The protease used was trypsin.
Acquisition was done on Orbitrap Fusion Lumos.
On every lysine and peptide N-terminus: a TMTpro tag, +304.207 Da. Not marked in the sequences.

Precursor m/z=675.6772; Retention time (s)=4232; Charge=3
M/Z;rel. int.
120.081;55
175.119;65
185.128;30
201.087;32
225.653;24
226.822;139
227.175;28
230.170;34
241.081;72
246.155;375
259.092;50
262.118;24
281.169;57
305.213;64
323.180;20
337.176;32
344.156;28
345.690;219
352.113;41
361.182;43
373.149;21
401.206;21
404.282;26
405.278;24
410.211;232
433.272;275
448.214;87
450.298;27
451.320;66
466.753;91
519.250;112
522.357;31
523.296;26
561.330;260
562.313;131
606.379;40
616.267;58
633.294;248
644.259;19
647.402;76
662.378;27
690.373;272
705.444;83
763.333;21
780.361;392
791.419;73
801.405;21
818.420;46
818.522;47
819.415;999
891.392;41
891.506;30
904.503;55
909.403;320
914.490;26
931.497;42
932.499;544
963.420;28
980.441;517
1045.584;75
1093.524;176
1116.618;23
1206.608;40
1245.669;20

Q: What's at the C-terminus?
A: R = arginine.

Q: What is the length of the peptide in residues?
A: Residue count: 15.

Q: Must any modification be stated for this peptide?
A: No, none.

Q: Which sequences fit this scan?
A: QQEELLAEFNASDAR (secure)

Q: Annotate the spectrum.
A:
  175.119 y1+
  246.155 y2+
  361.182 y3+
  448.214 y4+
  519.250 y5+
  633.294 y6+
  780.361 y7+
  909.403 y8+
  980.441 y9+
  1093.524 y10+
  1206.608 y11+
  433.272 b1+
  561.330 b2+
  690.373 b3+
  819.415 b4+
  932.499 b5+
  1045.584 b6+
  1116.618 b7+
  1245.669 b8+
  344.156 y3-NH3+
  616.267 y6-NH3+
  763.333 y7-NH3+
  891.392 y8-H2O+
  963.420 y9-NH3+
  801.405 b4-H2O+
  914.490 b5-H2O+
  405.278 a1+
  662.378 a3+
  791.419 a4+
  904.503 a5+
  185.128 LA internal
  201.087 AE internal
  227.175 LL internal
  241.081 EE-H2O internal
  259.092 EE internal
  262.118 FN internal
  120.081 immonium F
  305.213 whole tag

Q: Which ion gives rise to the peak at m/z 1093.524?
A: m/z 1093.524 corresponds to y10+, i.e. the last 10 residues (LAEFNASDAR), charge 1+.

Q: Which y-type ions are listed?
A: y1, y2, y3, y4, y5, y6, y7, y8, y9, y10 and y11.

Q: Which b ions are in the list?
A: b1, b2, b3, b4, b5, b6, b7 and b8.